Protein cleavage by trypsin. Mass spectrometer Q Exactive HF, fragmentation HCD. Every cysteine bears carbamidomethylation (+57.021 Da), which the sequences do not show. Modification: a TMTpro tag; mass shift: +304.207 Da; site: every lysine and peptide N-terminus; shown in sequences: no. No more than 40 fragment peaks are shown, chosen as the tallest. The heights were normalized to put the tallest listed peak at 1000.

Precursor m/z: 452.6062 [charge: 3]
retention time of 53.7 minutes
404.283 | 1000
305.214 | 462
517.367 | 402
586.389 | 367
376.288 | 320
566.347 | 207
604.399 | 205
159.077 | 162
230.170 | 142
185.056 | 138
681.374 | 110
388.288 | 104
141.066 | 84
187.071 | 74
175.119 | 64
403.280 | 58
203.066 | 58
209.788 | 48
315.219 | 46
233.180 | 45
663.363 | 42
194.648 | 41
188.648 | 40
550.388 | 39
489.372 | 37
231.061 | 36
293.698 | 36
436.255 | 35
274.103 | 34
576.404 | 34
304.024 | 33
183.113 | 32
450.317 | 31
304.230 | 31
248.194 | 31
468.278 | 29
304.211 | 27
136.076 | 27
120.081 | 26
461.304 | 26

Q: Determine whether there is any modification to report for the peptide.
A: Nope.

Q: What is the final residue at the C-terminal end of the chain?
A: K = lysine.

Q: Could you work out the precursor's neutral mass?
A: Multiplying (m/z − 1.00728) by 3 gives a neutral mass of 1354.797 Da.

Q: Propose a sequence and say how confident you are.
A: VLSADDK
Assignment confidence: 0.98

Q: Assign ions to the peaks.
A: 404.28 [b1], 305.21 [cleaved tag], 517.37 [b2], 586.39 [b3-H2O], 376.29 [a1], 566.35 [y2], 604.40 [b3], 159.08 [int SA], 681.37 [y3], 141.07 [int SA-H2O], 187.07 [int AD], 203.07 [int DD-CO], 663.36 [y3-H2O], 489.37 [a2], 231.06 [int DD], 274.10 [int SAD], 576.40 [a3]

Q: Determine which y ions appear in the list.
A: y2 and y3.

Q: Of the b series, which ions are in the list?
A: b1, b2 and b3.